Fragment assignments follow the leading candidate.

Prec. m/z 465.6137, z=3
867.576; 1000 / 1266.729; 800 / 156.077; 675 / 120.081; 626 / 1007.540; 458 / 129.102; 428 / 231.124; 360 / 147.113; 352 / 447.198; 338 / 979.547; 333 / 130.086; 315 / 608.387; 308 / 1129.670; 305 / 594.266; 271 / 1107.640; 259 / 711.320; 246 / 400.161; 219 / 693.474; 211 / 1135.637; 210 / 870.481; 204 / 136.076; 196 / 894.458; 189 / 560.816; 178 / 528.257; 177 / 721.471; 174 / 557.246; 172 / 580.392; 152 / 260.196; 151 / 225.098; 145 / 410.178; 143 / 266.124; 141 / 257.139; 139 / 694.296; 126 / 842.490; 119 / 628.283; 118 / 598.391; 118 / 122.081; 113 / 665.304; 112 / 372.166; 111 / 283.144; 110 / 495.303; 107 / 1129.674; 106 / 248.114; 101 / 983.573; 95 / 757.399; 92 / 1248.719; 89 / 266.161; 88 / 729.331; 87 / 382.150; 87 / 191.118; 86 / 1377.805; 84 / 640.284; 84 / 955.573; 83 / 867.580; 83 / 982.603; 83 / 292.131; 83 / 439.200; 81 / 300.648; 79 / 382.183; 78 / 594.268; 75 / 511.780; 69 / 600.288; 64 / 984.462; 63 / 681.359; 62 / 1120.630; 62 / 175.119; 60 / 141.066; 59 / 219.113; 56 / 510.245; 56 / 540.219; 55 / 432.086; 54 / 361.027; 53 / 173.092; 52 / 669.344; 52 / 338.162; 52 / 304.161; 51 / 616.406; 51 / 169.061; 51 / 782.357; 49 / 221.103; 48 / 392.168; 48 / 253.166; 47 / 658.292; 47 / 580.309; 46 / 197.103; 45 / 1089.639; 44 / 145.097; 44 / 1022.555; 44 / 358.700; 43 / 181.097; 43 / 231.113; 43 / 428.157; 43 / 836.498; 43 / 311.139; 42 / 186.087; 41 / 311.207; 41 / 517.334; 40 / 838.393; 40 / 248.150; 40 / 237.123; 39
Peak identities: 120.081 is F immonium | 129.102 is y1-H2O | 130.086 is y1-NH3 | 147.113 is y1 | 248.150 is b2-H2O | 260.196 is y2 | 266.161 is b2 | 400.161 is int HFD | 510.245 is b4-H2O | 511.780 is b9^2 | 528.257 is b4 | 598.391 is y6 | 867.576 is y8 | 982.603 is y9 | 1022.555 is b9 | 1107.640 is a10 | 1129.674 is y10 | 1135.637 is b10 | 1248.719 is b11 | 1266.729 is y11
Top candidate: KHFDLRPAGIIK
Confidence: 99%
Modified residues: none; Formula: C65H107N19O15; Calculated monoisotopic mass: 1393.8194 Da; Mass error: -0.1 ppm; Intensity explained: 36%; Bond coverage: 8 of 11; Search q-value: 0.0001; Precursor neutral mass: 1393.819 Da; Stretches of unproven order: L5-R6, P7-G9

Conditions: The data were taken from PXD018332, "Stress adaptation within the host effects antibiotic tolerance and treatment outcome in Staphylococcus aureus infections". The analysed material came from Staphylococcus aureus. Insoluble protein fraction digested with trypsin by microwave-assisted digestion (60°C, 30 min), dried, dissolved in 0.1% formic acid; nanoAcquity UPLC coupled to Q Exactive, HCD fragmentation. Recorded for this sample: extract: insoluble protein fraction, trypsin digest. The proteins underwent trypsin digestion. The mass spectrometer used for acquisition was Q Exactive.